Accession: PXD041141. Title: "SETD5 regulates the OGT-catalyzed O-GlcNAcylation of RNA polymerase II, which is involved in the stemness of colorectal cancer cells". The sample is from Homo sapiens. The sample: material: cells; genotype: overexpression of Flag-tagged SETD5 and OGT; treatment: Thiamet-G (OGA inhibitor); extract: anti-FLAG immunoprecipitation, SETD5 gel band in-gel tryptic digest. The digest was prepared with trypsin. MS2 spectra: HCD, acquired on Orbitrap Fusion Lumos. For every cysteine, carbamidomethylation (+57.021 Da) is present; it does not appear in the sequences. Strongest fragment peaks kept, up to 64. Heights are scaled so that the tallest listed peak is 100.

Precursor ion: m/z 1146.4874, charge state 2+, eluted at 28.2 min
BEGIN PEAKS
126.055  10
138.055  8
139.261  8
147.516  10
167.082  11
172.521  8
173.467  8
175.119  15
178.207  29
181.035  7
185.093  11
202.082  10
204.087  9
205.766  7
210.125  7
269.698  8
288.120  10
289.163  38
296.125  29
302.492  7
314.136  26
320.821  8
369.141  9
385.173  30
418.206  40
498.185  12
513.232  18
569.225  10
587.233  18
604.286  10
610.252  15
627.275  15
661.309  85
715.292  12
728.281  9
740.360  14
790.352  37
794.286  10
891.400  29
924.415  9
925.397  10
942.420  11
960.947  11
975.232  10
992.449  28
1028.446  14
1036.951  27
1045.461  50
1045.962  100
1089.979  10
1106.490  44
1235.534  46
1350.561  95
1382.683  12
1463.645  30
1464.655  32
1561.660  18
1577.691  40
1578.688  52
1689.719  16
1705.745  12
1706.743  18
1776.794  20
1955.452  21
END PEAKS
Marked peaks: y1 +R 175.119; y2 +N 289.163; y3 +E 418.206; y4 +W 604.286; y5 +G 661.309; y6 +E 790.352; y7 +T 891.400; y8 +T 992.449; y9 +N 1106.490; y10 +E 1235.534; y11 +D 1350.561; y12 +L 1463.645; y13 +N 1577.691; y14 +Q 1705.745; y15 +A 1776.794; y18^2 +PSE 1045.461; b6 587.233; b7 +Q 715.292; b9 +NL 942.420; y18-NH3^2 1036.951; b4-H2O 369.141; b5-H2O 498.185; b6-H2O 569.225; b9-H2O 924.415; b9-NH3 925.397; SP-H2O internal 167.082; SP internal 185.093; SEA internal 288.120; PSE-H2O internal 296.125; PSE internal 314.136; PSEA internal 385.173; PSEAQ internal 513.232; PSEAQN internal 627.275; y18^2 13C 1045.962; y12 13C 1464.655; y13 13C 1578.688; y14 13C 1706.743
Ranked matches:
1. N[+0.9840]SPSEAQNLDENTTEGWENR 0.95
Modified residues: deamidation on N1; Molecular formula: C92H138N28O41; Calculated mass: 2290.9574 Da; Explained intensity: 78%; Bond coverage: 16 of 19; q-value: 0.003; Order not shown by the fragments: N1-S2, P3-E5